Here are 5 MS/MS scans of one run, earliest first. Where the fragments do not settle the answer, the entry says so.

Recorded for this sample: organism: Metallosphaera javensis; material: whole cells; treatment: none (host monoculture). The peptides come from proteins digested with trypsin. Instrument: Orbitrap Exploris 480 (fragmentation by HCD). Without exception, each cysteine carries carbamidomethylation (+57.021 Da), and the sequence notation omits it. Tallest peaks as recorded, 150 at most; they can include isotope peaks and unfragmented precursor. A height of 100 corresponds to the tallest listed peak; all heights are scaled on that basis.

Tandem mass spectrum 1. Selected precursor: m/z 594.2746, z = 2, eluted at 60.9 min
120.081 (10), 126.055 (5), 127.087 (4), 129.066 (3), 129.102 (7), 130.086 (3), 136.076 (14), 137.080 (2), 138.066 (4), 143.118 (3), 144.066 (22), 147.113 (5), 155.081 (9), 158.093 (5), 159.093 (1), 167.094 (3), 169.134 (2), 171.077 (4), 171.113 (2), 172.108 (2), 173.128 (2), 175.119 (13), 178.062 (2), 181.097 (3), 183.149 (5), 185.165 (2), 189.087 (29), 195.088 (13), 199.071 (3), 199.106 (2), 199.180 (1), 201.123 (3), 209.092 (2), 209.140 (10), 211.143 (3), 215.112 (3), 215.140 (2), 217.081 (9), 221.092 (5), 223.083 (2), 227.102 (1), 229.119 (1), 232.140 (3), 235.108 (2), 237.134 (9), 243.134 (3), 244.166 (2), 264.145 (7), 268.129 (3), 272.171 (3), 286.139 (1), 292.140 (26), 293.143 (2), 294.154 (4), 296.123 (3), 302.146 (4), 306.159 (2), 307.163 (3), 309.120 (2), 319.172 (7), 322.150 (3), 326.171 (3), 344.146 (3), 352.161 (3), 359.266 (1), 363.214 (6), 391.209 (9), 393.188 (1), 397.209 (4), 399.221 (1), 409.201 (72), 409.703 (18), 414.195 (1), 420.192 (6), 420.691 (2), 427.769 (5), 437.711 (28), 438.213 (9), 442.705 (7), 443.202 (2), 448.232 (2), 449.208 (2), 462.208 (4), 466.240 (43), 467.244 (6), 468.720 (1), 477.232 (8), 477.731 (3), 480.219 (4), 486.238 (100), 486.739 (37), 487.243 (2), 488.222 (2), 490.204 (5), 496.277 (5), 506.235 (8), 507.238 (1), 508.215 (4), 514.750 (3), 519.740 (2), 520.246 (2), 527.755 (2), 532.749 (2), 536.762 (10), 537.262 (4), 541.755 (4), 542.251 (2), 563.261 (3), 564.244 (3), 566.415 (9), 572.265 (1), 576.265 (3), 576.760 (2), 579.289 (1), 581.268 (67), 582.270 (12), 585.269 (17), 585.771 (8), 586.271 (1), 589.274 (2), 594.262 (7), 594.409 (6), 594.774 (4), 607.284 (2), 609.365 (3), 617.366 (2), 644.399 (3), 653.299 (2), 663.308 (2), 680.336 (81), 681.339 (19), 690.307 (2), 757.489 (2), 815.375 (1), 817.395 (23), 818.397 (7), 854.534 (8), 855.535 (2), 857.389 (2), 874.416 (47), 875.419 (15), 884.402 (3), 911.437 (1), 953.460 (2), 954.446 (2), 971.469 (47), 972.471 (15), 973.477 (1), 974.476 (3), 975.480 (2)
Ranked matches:
- DTPGHVDFSGR - 99%
Mods: none; Elemental formula: C50H74N16O18; Calculated monoisotopic mass: 1186.5367 Da; Bonds covered: 10 of 10; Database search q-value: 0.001
Explained peaks: 120.081 [Imm-F]; 127.087 [PG-28 internal]; 155.081 [PG internal]; 158.093 [y1-17]; 167.094 [GH-28 internal]; 171.113 [TP-28 internal]; 175.119 [y1]; 181.097 [TP-18 internal]; 189.087 [a2]; 195.088 [GH internal]; 199.071 [b2-18]; 199.106 [TP internal]; 209.140 [HV-28 internal]; 215.112 [y2-17]; 217.081 [b2]; 232.140 [y2]; 235.108 [FS internal]; 237.134 [HV internal]; 286.139 [a3]; 292.140 [PGH internal]; 293.143 [PGH internal 13C]; 294.154 [GHV internal]; 296.123 [b3-18]; 302.146 [y3-17]; 319.172 [y3]; 352.161 [HVD internal]; 391.209 [PGHV internal]; 393.188 [TPGH internal]; 409.201 [y7(2+)]; 409.703 [y7(2+) 13C]; 437.711 [y8(2+)]; 438.213 [y8(2+) 13C]; 448.232 [y4-18]; 466.240 [y4]; 467.244 [y4 13C]; 477.232 [y9-18(2+)]; 477.731 [y9-18(2+) 13C]; 480.219 [a5]; 486.238 [y9(2+)]; 486.739 [y9(2+) 13C]; 487.243 [y9(2+) 13C2]; 490.204 [b5-18]; 506.235 [PGHVD internal]; 507.238 [PGHVD internal 13C]; 508.215 [b5]; 527.755 [y10-18(2+)]; 536.762 [y10(2+)]; 537.262 [y10(2+) 13C]; 563.261 [y5-18]; 564.244 [y5-17]; 579.289 [a6]; 581.268 [y5]; 582.270 [y5 13C]; 585.269 [p-18(2+)]; 585.771 [p-18(2+) 13C]; 586.271 [p-18(2+) 13C2]; 589.274 [b6-18]; 607.284 [b6]; 663.308 [y6-17]; 680.336 [y6]; 681.339 [y6 13C]; 817.395 [y7]; 818.397 [y7 13C]; 857.389 [y8-17]; 874.416 [y8]; 875.419 [y8 13C]; 953.460 [y9-18]; 954.446 [y9-17]; 971.469 [y9]; 972.471 [y9 13C]; 973.477 [y9 13C2]

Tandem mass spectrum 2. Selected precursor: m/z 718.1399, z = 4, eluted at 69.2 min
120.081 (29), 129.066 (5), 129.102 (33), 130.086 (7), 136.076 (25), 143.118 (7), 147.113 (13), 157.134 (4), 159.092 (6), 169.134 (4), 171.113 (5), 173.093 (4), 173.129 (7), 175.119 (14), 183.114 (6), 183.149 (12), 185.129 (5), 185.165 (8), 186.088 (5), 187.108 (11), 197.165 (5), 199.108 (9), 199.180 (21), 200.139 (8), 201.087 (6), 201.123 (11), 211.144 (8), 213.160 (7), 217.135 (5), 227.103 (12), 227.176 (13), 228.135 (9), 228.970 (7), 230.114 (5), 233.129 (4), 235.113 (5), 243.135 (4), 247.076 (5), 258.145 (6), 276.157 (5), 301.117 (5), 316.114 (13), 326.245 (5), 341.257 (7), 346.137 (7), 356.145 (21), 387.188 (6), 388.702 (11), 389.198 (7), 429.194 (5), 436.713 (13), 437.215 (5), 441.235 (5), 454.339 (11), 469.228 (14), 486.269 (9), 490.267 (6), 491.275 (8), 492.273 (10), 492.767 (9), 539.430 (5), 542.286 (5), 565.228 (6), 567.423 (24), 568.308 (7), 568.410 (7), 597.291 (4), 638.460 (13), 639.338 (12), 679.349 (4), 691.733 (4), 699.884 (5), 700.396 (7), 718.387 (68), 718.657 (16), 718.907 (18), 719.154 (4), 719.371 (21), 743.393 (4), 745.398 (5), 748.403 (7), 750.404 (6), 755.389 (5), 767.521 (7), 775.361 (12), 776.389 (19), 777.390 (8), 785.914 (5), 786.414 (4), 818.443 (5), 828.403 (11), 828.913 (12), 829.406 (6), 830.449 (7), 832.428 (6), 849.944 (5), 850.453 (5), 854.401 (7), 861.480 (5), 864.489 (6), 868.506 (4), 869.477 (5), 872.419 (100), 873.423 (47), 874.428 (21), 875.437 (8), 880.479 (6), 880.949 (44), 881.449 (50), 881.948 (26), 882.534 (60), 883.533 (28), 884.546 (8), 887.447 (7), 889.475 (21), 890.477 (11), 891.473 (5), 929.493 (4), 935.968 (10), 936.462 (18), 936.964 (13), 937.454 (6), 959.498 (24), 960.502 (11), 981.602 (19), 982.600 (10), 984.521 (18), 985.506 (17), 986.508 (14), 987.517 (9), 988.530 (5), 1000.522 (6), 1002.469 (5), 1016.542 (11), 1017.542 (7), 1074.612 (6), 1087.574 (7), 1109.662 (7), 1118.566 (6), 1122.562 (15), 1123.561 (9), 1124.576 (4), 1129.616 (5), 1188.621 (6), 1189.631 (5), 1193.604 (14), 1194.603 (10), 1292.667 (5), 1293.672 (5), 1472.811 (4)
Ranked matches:
- KLVLIAEDVQPEEIVAHLPPLCEEK - 99%
Mods: only the fixed ones; Elemental formula: C129H213N31O40S; Calculated monoisotopic mass: 2868.5307 Da; Bonds covered: 17 of 24; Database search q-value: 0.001
Explained peaks: 129.102 [y1-18]; 130.086 [y1-17]; 147.113 [y1]; 258.145 [y2-18]; 276.157 [y2]; 316.114 [AED internal]; 326.245 [LVL internal]; 341.257 [b3]; 356.145 [PEE internal]; 387.188 [y3-18]; 436.713 [y7(2+)]; 437.215 [y7(2+) 13C]; 454.339 [b4]; 469.228 [PEEI internal]; 539.430 [a5]; 565.228 [y4]; 567.423 [b5]; 638.460 [b6]; 639.338 [PEEIVA internal]; 775.361 [y6]; 832.428 [y14(2+)]; 854.401 [y7-18]; 872.419 [y7]; 873.423 [y7 13C]; 874.428 [y7 13C2]; 875.437 [y7 13C3]; 880.949 [y15(2+)]; 881.449 [y15(2+) 13C]; 881.948 [y15(2+) 13C2]; 882.534 [b8]; 883.533 [b8 13C]; 935.968 [y16-18(2+)]; 936.462 [y16-17(2+)]; 936.964 [y16-17(2+) 13C]; 981.602 [b9]; 982.600 [b9 13C]; 985.506 [y8]; 986.508 [y8 13C]; 987.517 [y8 13C2]; 1109.662 [b10]; 1122.562 [y9]; 1123.561 [y9 13C]; 1193.604 [y10]; 1194.603 [y10 13C]; 1292.667 [y11]; 1293.672 [y11 13C]

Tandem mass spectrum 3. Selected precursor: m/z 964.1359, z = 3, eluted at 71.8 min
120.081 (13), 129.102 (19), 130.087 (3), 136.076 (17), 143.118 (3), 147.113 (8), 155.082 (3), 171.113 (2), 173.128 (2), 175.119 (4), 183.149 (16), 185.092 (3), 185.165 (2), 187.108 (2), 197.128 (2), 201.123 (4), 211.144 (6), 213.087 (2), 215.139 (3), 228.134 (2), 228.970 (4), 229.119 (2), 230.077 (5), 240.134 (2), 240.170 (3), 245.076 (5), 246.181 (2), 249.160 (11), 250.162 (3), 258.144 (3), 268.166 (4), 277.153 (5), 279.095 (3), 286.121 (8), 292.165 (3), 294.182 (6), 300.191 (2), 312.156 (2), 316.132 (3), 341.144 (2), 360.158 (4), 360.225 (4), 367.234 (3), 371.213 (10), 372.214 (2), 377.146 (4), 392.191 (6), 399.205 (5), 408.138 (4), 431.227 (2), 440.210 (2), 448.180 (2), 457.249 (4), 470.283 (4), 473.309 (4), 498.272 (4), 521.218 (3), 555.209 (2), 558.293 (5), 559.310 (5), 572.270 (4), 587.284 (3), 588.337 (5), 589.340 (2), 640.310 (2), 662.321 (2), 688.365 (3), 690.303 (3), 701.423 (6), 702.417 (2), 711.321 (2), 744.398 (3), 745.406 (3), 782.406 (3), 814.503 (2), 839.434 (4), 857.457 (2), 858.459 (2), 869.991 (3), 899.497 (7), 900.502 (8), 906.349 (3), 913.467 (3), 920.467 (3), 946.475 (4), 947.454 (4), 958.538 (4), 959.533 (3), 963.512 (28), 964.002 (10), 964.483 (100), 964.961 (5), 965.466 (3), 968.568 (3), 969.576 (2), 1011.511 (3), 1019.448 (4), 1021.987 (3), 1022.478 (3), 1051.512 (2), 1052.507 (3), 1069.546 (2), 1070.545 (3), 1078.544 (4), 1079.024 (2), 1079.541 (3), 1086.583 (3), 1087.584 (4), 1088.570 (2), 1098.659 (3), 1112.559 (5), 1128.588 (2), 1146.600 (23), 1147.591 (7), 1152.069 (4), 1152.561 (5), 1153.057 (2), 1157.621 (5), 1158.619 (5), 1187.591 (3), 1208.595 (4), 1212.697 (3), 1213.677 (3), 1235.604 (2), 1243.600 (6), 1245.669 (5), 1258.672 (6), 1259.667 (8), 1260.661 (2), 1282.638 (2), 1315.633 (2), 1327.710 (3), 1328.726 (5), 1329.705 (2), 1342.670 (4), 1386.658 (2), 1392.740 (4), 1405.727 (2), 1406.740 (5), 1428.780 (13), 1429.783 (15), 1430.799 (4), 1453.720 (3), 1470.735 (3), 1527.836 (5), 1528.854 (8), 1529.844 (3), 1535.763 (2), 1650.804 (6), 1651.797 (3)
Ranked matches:
- SAPSMIFIDEIDAIAPNRDVTNGEADK via the M+1 peak - 55%
- other - 45%
Explained peaks: 120.081 [Imm-F]; 129.102 [y1-18]; 130.087 [y1-17]; 147.113 [y1]; 228.134 [a3]; 587.284 [b6]; 1021.987 [y19(2+)]; 1069.546 [b20-18(2+)]; 1078.544 [b20(2+)]; 1152.069 [y21(2+)]; 1152.561 [y21(2+) 13C]; 1153.057 [y21(2+) 13C2]; 1208.595 [y22(2+)]; 1315.633 [y12]; 1386.658 [y13]

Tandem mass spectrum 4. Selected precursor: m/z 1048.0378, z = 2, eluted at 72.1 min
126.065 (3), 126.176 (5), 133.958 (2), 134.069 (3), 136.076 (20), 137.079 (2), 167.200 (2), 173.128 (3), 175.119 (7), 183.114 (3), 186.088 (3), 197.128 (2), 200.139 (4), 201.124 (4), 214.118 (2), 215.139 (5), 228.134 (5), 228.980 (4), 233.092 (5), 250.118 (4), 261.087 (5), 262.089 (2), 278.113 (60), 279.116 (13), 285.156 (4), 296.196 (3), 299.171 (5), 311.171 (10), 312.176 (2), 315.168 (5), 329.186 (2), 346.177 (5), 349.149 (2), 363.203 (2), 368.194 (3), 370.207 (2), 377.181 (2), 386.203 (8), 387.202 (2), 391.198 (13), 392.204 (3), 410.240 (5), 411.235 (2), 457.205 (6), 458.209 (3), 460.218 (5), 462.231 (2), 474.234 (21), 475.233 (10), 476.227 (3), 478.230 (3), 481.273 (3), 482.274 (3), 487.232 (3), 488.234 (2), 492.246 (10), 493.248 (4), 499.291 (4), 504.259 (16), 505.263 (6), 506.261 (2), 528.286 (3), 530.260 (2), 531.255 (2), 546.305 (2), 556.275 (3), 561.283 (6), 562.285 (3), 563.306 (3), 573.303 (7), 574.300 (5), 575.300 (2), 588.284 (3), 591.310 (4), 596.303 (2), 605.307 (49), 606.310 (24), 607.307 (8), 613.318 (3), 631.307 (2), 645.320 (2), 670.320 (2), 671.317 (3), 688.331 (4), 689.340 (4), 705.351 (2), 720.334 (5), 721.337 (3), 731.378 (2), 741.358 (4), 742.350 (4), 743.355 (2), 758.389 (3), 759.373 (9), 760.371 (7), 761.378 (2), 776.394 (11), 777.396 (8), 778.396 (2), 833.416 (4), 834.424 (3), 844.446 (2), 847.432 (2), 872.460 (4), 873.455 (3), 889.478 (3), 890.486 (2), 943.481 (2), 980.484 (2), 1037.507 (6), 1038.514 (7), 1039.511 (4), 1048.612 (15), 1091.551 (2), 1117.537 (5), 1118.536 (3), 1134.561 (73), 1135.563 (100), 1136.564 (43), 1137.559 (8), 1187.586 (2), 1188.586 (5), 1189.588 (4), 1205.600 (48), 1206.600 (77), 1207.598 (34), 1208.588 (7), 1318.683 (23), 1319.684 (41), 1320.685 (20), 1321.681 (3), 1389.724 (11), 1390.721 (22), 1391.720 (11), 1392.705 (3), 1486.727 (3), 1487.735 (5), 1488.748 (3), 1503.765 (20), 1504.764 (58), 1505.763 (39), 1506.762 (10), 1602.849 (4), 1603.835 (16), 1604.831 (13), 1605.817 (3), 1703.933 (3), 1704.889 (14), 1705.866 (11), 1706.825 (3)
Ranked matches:
- YNITVNAIAPGFIDTPMTR via the M+1 peak - 99%
Mods: none; Elemental formula: C94H148N24O28S; Calculated monoisotopic mass: 2093.0616 Da; Bonds covered: 15 of 18; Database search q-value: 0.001
Explained peaks: 136.076 [Imm-Y]; 137.079 [Imm-Y 13C]; 173.128 [TV-28 internal]; 175.119 [y1]; 183.114 [TV-18 internal]; 186.088 [NA internal]; 197.128 [IT-18 internal]; 200.139 [NI-28 internal]; 201.124 [TV internal]; 214.118 [VN internal]; 215.139 [IT internal]; 228.134 [NI internal]; 250.118 [a2]; 261.087 [b2-17]; 262.089 [b2-17 13C]; 278.113 [b2]; 279.116 [b2 13C]; 285.156 [VNA internal]; 299.171 [NAI internal]; 315.168 [TVN internal]; 363.203 [a3]; 370.207 [NAIA internal]; 386.203 [TVNA internal]; 391.198 [b3]; 392.204 [b3 13C]; 474.234 [b4-18]; 475.233 [b4-18 13C]; 487.232 [y4-17]; 488.234 [y4-17 13C]; 492.246 [b4]; 493.248 [b4 13C]; 504.259 [y4]; 505.263 [y4 13C]; 530.260 [PGFID internal]; 573.303 [b5-18]; 588.284 [y5-17]; 591.310 [b5]; 605.307 [y5]; 606.310 [y5 13C]; 631.307 [PGFIDT internal]; 688.331 [b6-17]; 689.340 [b6-17 13C]; 705.351 [b6]; 720.334 [y6]; 721.337 [y6 13C]; 758.389 [b7-18]; 759.373 [b7-17]; 760.371 [b7-17 13C]; 761.378 [b7-17 13C2]; 776.394 [b7]; 777.396 [b7 13C]; 778.396 [b7 13C2]; 833.416 [y7]; 834.424 [y7 13C]; 889.478 [b8]; 890.486 [b8 13C]; 943.481 [b9-17]; 980.484 [y8]; 1037.507 [y9]; 1038.514 [y9 13C]; 1039.511 [y9 13C2]; 1117.537 [y10-17]; 1118.536 [y10-17 13C]; 1134.561 [y10]; 1135.563 [y10 13C]; 1136.564 [y10 13C2]; 1137.559 [y10 13C3]; 1187.586 [y11-18]; 1188.586 [y11-18 13C]; 1189.588 [y11-18 13C2]; 1205.600 [y11]; 1206.600 [y11 13C]; 1207.598 [y11 13C2]; 1318.683 [y12]; 1319.684 [y12 13C]; 1320.685 [y12 13C2]; 1321.681 [y12 13C3]; 1389.724 [y13]; 1390.721 [y13 13C]; 1391.720 [y13 13C2]; 1486.727 [y14-17]; 1487.735 [y14-17 13C]; 1488.748 [y14-17 13C2]; 1503.765 [y14]; 1504.764 [y14 13C]; 1505.763 [y14 13C2]; 1506.762 [y14 13C3]

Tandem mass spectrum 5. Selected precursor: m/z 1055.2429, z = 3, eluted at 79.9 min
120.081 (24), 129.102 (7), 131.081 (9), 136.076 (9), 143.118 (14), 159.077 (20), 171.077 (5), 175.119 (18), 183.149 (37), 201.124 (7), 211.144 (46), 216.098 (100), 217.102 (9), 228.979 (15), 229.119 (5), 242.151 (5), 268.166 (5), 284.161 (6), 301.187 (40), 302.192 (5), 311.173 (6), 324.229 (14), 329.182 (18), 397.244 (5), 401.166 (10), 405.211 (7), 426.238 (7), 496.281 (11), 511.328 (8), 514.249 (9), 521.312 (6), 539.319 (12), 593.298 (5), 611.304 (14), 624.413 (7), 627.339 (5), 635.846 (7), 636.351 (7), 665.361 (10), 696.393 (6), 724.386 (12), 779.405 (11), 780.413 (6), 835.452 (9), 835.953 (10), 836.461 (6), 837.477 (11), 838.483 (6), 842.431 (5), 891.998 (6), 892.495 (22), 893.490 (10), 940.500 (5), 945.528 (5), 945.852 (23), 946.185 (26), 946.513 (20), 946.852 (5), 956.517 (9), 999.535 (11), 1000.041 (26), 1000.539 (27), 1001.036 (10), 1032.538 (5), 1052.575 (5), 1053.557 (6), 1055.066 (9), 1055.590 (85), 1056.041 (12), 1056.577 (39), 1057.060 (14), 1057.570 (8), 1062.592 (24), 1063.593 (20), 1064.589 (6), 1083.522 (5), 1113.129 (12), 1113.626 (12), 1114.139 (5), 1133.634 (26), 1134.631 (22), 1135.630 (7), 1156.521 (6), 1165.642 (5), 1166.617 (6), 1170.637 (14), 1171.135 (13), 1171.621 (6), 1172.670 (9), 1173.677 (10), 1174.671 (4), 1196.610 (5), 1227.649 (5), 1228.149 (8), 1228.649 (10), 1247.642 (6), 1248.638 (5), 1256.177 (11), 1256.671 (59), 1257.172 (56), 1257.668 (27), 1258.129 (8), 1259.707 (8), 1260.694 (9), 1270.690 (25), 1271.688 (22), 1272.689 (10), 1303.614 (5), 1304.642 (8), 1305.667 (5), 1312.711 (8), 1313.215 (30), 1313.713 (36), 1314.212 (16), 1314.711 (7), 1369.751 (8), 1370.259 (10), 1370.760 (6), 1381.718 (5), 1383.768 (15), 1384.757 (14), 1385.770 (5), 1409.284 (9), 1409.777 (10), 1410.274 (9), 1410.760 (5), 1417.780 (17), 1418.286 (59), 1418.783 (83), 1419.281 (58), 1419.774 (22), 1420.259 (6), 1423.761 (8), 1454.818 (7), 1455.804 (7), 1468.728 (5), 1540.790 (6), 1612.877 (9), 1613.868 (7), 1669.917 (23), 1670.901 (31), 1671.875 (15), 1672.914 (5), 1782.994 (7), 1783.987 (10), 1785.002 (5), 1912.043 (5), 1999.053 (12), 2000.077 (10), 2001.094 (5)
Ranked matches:
- SAGLPLLGDDLISQ[+0.9840]IGGTALHAGIINFLTER - 98%
Mods: deamidation on Q14; Elemental formula: C141H231N37O45; Calculated monoisotopic mass: 3162.6925 Da; Bonds covered: 24 of 30; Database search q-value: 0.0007
Explained peaks: 120.081 [Imm-F]; 131.081 [a2]; 159.077 [b2]; 175.119 [y1]; 183.149 [LP-28 internal]; 201.124 [IS internal]; 211.144 [LP internal]; 216.098 [b3]; 217.102 [b3 13C]; 229.119 [DL internal]; 242.151 [AGL internal]; 268.166 [GLP internal]; 301.187 [a4]; 302.192 [a4 13C]; 311.173 [b4-18]; 324.229 [LPL internal]; 329.182 [b4]; 401.166 [LGDD internal]; 405.211 [y3]; 426.238 [b5]; 496.281 [PLLGD internal]; 511.328 [a6]; 521.312 [b6-18]; 539.319 [b6]; 611.304 [PLLGDD internal]; 627.339 [y11-17(2+)]; 635.846 [y11(2+)]; 636.351 [y11(2+) 13C]; 665.361 [y5]; 779.405 [y6]; 780.413 [y6 13C]; 835.452 [y16(2+)]; 835.953 [y16(2+) 13C]; 836.461 [y16(2+) 13C2]; 891.998 [y17(2+)]; 892.495 [y7]; 956.517 [y18(2+)]; 1000.041 [y19(2+)]; 1000.539 [y19(2+) 13C]; 1001.036 [y19(2+) 13C2]; 1052.575 [b11]; 1062.592 [y9]; 1063.593 [y9 13C]; 1064.589 [y9 13C2]; 1113.129 [y21(2+)]; 1113.626 [y21(2+) 13C]; 1133.634 [y10]; 1134.631 [y10 13C]; 1135.630 [y10 13C2]; 1165.642 [b12]; 1170.637 [y22(2+)]; 1171.135 [y22(2+) 13C]; 1247.642 [y24-18(2+)]; 1256.671 [y24(2+)]; 1257.172 [y24(2+) 13C]; 1257.668 [y24(2+) 13C2]; 1270.690 [y11]; 1271.688 [y11 13C]; 1272.689 [y11 13C2]; 1313.215 [y25(2+)]; 1313.713 [y25(2+) 13C]; 1314.212 [y25(2+) 13C2]; 1314.711 [y25(2+) 13C3]; 1369.751 [y26(2+)]; 1370.259 [y26(2+) 13C]; 1370.760 [y26(2+) 13C2]; 1381.718 [b14]; 1383.768 [y12]; 1409.284 [y27-18(2+)]; 1409.777 [y27-18(2+) 13C]; 1410.274 [y27-18(2+) 13C2]; 1418.286 [y27(2+)]; 1418.783 [y27(2+) 13C]; 1419.281 [y27(2+) 13C2]; 1419.774 [y27(2+) 13C3]; 1454.818 [y13]; 1612.877 [y15]; 1613.868 [y15 13C]; 1669.917 [y16]; 1782.994 [y17]; 1783.987 [y17 13C]; 1785.002 [y17 13C2]; 1912.043 [y18]; 1999.053 [y19]